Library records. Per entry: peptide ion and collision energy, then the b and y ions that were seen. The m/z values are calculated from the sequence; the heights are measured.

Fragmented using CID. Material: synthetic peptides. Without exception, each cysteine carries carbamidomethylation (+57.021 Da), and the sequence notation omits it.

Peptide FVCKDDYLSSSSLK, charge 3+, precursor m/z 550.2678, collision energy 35
174.118	1	y3++
247.144	9	b2
260.197	1	y2
261.150	1	y5++
268.138	1	b4++
304.666	3	y6++
325.652	1	b5++
347.229	2	y3
361.208	6	y7++
383.165	2	b6++
407.175	2	b3
434.261	8	y4
442.740	2	y8++
464.697	11	b7++
500.253	1	y9++
521.239	63	b8++
521.293	63	y5
535.270	2	b4
564.755	6	b9++
608.271	100	b10++
608.325	100	y6
621.814	2	y11++
650.297	1	b5
651.787	1	b11++
695.303	2	b12++
701.830	80	y12++
721.409	16	y7
751.364	5	y13++
751.845	5	b13++
765.324	5	b6
884.472	2	y8
928.387	25	b7
999.499	1	y9
1041.471	3	b8
1114.526	1	y10
1215.535	1	b10
1242.621	1	y11
1389.599	1	b12

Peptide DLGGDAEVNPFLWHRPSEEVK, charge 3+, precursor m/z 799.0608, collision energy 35
229.118	2	b2
246.181	4	y2
286.140	4	b3
296.153	1	y5++
343.161	4	b4
375.224	3	y3
458.188	13	b5
491.259	5	y8++
504.266	1	y4
529.225	13	b6
584.299	16	y9++
591.298	2	y5
658.268	18	b7
688.351	8	y6
714.375	4	y11++
757.336	16	b8
762.902	67	y12++
776.365	9	b14++
819.923	100	y13++
844.452	5	y7
854.416	6	b15++
871.379	8	b9
902.942	1	b16++
946.458	2	b17++
981.511	5	y8
1010.979	6	b18++
1075.500	63	b19++
1115.500	2	b11
1125.035	6	b20++
1167.591	3	y9
1228.584	1	b12
1280.675	1	y10
1414.664	1	b13
1524.796	1	y12
1804.877	1	b16

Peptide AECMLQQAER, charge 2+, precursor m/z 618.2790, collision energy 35
175.119	2	y1
201.087	3	b2
304.162	15	y2
316.162	1	y5++
361.118	18	b3
375.199	23	y3
438.224	1	y7++
492.158	9	b4
503.257	37	y4
518.239	100	y8++
605.242	51	b5
631.316	68	y5
733.301	20	b6
744.400	36	y6
861.359	17	b7
875.440	27	y7
932.396	26	b8
1035.471	14	y8
1061.439	16	b9
1164.514	1	y9

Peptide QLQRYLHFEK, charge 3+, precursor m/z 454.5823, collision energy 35
147.113	17	y1
242.150	6	b2
263.658	1	b4++
276.155	3	y2
280.645	13	y4++
337.187	2	y5++
345.190	4	b5++
370.208	1	b3
401.732	6	b6++
418.719	4	y6++
423.224	31	y3
470.262	10	b7++
496.769	12	y7++
526.310	1	b4
543.796	7	b8++
560.283	97	y4
560.799	97	y8++
608.317	100	b9++
617.341	47	y9++
673.367	37	y5
689.373	5	b5
802.457	4	b6
836.430	1	y6
939.516	1	b7

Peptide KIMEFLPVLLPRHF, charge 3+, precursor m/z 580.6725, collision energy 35
166.086	2	y1
187.117	1	b3++
230.127	1	y3++
242.186	2	b2
278.653	8	y4++
303.145	1	y2
325.173	1	b5++
335.195	5	y5++
373.227	2	b3
381.715	2	b6++
391.737	5	y6++
430.241	10	b7++
441.271	5	y7++
459.246	2	y3
479.775	5	b8++
489.798	23	y8++
502.269	3	b4
536.317	9	b9++
546.340	3	y9++
556.299	100	y4
592.859	3	b10++
619.874	3	y10++
641.386	1	b11++
649.338	8	b5
669.383	26	y5
684.395	5	y11++
719.436	3	b12++
749.916	24	y12++
762.422	32	b6
782.467	27	y6
787.966	22	b13++
806.458	27	y13++
859.475	1	b7
881.536	6	y7
958.543	23	b8
978.588	14	y8
1071.627	17	b9
1091.672	1	y9
1184.711	2	b10
1238.741	1	y10
1367.783	1	y11
1498.824	1	y12

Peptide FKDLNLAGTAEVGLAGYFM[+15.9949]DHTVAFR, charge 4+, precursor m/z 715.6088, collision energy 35
244.138	1	y6+++
252.644	1	b4++
276.171	1	b2
282.480	1	y7+++
322.187	1	y2
331.492	1	y8+++
366.208	2	b6++
391.198	1	b3
393.224	2	y3
423.217	1	y7++
430.237	1	b8++
434.869	1	y10+++
477.556	1	y12+++
480.761	2	b9++
492.293	1	y4
496.735	2	y8++
504.282	2	b4
516.280	3	b10++
534.257	2	y14+++
567.280	8	y15+++
570.269	9	y9++
580.801	6	b11++
593.341	3	y5
618.325	2	b5
630.335	11	b12++
633.973	5	y17+++
651.800	11	y10++
658.846	4	b13++
667.656	2	y18+++
680.311	100	y11++
686.663	4	y19+++
710.342	1	y20+++
715.830	1	y12++
730.399	3	y6
731.409	2	b6
756.365	1	b21+++
772.372	15	y13++
779.417	3	b16++
823.746	3	y23+++
845.426	2	y7
846.749	1	b24+++
859.467	2	b8
860.949	3	b17++
862.088	2	y24+++
895.772	2	b25+++
904.786	1	y25+++
914.938	10	y16++
960.515	3	b9
992.462	1	y8
1000.980	2	y18++
1008.001	2	b19++
1029.491	5	y19++
1031.552	2	b10
1065.010	1	y20++
1065.514	1	b20++
1121.552	1	y21++
1134.044	1	b21++
1139.530	1	y9
1160.595	1	b11
1178.573	1	y22++
1184.568	2	b22++
1234.102	1	b23++
1259.663	1	b12
1269.620	1	b24++
1302.594	1	y10
1316.684	1	b13

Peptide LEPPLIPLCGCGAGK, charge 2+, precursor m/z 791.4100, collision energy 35
243.134	1	b2
275.171	1	y3
332.193	1	y4
340.187	1	b3
355.141	1	y7++
437.239	1	b4
460.210	1	y9++
492.223	1	y5
516.752	1	y10++
549.245	1	y6
550.324	1	b5
573.294	1	y11++
621.820	1	y12++
663.408	5	b6
670.347	100	y13++
709.276	1	y7
734.868	1	y14++
760.460	1	b7
822.360	1	y8
873.544	1	b8
919.412	7	y9
1032.496	1	y10
1033.575	1	b9
1090.597	1	b10
1145.581	1	y11
1242.633	1	y12
1250.627	1	b11
1307.649	1	b12
1339.686	1	y13
1378.686	1	b13
1435.707	1	b14

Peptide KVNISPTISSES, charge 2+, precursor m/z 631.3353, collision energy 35
228.171	2	b2
235.092	6	y2
320.195	1	b6++
322.124	5	y3
342.214	2	b3
409.157	36	y4
427.261	5	b8++
455.298	72	b4
470.777	7	b9++
514.293	6	b10++
522.241	37	y5
542.330	50	b5
578.814	86	b11++
639.382	2	b6
720.341	53	y7
740.430	13	b7
807.373	74	y8
853.514	100	b8
920.457	3	y9
940.546	22	b9
1027.578	20	b10
1034.500	6	y10
1133.568	6	y11
1156.621	2	b11

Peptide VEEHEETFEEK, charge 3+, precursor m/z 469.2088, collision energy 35
147.113	1	y1
203.103	1	y3++
229.118	18	b2
248.114	1	b4++
276.155	18	y2
312.635	3	b5++
327.161	3	y5++
358.161	1	b3
377.156	6	b6++
405.198	7	y3
427.680	4	b7++
456.203	2	y7++
495.220	5	b4
501.214	1	b8++
524.733	13	y8++
552.266	15	y4
565.735	13	b9++
624.262	2	b5
653.775	100	y10++
753.305	4	b6
782.357	5	y6
854.353	4	b7
911.399	5	y7
1001.421	3	b8
1048.458	1	y8
1130.464	1	b9

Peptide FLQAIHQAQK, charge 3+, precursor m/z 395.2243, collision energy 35
147.113	1	y1
237.637	1	y4++
261.160	19	b2
275.171	1	y2
306.167	5	y5++
346.208	1	y3
355.703	1	b6++
362.709	3	y6++
389.218	2	b3
419.732	1	b7++
455.251	2	b8++
460.255	1	b4
462.257	100	y8++
474.267	2	y4
518.799	17	y9++
519.280	8	b9++
573.340	1	b5
611.326	2	y5
710.398	1	b6
724.410	1	y6
795.447	1	y7
838.457	1	b7
909.494	1	b8

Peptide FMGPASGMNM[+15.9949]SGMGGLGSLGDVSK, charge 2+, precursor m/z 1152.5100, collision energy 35
333.213	2	y3
448.240	2	y4
504.228	3	b5
505.262	12	y5
560.787	1	y12++
591.260	2	b6
618.346	7	y6
632.814	1	y14++
648.281	1	b7
705.378	7	y7
706.331	2	y15++
762.399	26	y8
763.353	6	y16++
779.321	2	b8
828.873	1	y17++
875.483	7	y9
893.364	2	b9
932.505	12	y10
936.418	1	y20++
984.945	36	y21++
989.526	30	y11
1013.456	100	y22++
1040.400	6	b10
1078.976	4	y23++
1120.567	54	y12
1127.432	5	b11
1177.588	15	y13
1184.453	1	b12
1264.620	21	y14
1315.494	7	b13
1372.515	3	b14
1411.656	7	y15
1429.537	2	b15
1525.698	13	y16
1542.621	13	b16
1599.642	4	b17
1656.739	5	y17
1686.674	3	b18
1713.760	13	y18
1799.758	5	b19
1800.792	17	y19
1856.780	1	b20
1871.830	1	y20
1968.882	1	y21
1971.807	6	b21

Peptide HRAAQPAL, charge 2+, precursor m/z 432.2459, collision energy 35
132.102	1	y1
203.139	2	y2
218.624	1	b4++
282.654	7	b5++
294.167	3	b2
300.192	33	y3
331.180	21	b6++
365.204	1	b3
366.699	100	b7++
428.250	1	y4
436.242	1	b4
499.287	1	y5
564.300	48	b5
570.325	1	y6
661.353	1	b6
726.426	1	y7
732.390	2	b7

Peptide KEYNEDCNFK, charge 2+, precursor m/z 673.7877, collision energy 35
258.145	6	b2
294.181	13	y2
342.145	1	y5++
390.164	4	b6++
406.666	1	y6++
408.224	8	y3
421.208	11	b3
463.687	1	y7++
470.179	1	b7++
535.251	4	b4
545.219	2	y8++
568.255	94	y4
600.735	10	b9++
609.740	1	y9++
664.294	27	b5
683.282	32	y5
779.321	72	b6
812.324	30	y6
926.367	45	y7
939.351	6	b7
1053.394	21	b8
1089.431	100	y8
1200.463	33	b9
1218.473	88	y9